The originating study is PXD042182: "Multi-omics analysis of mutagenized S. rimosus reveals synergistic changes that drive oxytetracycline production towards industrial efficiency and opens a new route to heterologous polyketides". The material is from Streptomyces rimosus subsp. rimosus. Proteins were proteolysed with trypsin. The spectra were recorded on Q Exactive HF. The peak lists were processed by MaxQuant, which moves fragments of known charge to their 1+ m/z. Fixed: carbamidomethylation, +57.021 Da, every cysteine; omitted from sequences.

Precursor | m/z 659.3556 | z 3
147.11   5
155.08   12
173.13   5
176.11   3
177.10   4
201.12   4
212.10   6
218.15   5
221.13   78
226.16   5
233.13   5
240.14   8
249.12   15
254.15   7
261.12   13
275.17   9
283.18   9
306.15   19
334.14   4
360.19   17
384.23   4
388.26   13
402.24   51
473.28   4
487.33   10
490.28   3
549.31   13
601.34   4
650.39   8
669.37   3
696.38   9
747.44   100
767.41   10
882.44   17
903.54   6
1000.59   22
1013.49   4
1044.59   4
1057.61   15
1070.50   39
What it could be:
* GSLSGTLATMGPGVPYVIGAK | 99%
Modified residues: none
Chemical formula: C88H146N22O27S
Intensity explained: 42%
Backbone bonds with an ion: 10 of 20
Organism: Streptomyces rimosus
Peak labels: 147.11 [y1]; 201.12 [y2-NH3]; 212.10 [int(GPG)]; 218.15 [y2]; 240.14 [b3-H2O]; 254.15 [int(PGV)]; 275.17 [y3]; 360.19 [int(VPY)]; 388.26 [y4]; 473.28 [int(PYVI)]; 487.33 [y5]; 601.34 [int(PYVIGA)]; 650.39 [y6]; 747.44 [y7]; 903.54 [y9]; 1000.59 [y10]; 1057.61 [y11]